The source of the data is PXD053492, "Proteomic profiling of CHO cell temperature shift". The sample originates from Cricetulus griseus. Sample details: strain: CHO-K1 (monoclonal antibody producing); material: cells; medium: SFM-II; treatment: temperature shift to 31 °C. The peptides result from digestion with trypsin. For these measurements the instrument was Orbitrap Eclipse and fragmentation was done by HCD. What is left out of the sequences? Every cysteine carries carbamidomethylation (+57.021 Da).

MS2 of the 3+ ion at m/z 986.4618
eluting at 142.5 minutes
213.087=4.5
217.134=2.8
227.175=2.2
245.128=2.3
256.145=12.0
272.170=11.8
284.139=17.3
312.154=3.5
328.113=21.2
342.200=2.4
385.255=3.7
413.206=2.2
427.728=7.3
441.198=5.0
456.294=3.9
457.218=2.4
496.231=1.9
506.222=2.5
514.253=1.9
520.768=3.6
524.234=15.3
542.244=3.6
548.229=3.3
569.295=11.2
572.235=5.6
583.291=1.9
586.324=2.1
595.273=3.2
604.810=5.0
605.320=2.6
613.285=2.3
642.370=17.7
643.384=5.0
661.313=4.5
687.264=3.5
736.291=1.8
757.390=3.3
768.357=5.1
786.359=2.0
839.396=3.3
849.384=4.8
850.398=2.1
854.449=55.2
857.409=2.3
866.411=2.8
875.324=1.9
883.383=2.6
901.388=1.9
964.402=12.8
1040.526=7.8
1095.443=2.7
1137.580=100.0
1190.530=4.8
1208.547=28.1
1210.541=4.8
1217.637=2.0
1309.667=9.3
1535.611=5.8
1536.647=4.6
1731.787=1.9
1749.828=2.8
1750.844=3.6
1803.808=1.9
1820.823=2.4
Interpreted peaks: DP internal 213.087; PF-28 internal 217.134; b2 227.175; PF internal 245.128; PW-28 internal 256.145; y2 272.170; PW internal 284.139; PDD internal 328.113; b3 342.200; y3 385.255; y7^2 427.728; PDDL internal 441.198; y4 456.294; b5-18 496.231; b5 514.253; y8^2 520.768; PDDLT internal 542.244; y9^2 569.295; PFPDD internal 572.235; y10^2 604.810; PDDLTA internal 613.285; y5 642.370; b6 661.313; y6 757.390; b8 849.384; y7 854.449; y15-18^2 866.411; b9 964.402; y8 1040.526; y9 1137.580; b11-18 1190.530; b11 1208.547; y11 1309.667; b14 1535.611; y15 1749.828; y15 M+1 1750.844; b17 1820.823
Candidate peptides:
1. LLDDGFGMDPFPDDLTAPWPDWALPR - 0.99
Mods: none
Precursor mass error: -3.6 ppm
Explained intensity: 82%
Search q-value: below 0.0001
Observed mass: 2956.364 Da
Order not shown by the fragments: D4-G5, G7-M8, P10-F11, P12-D14, P25-R26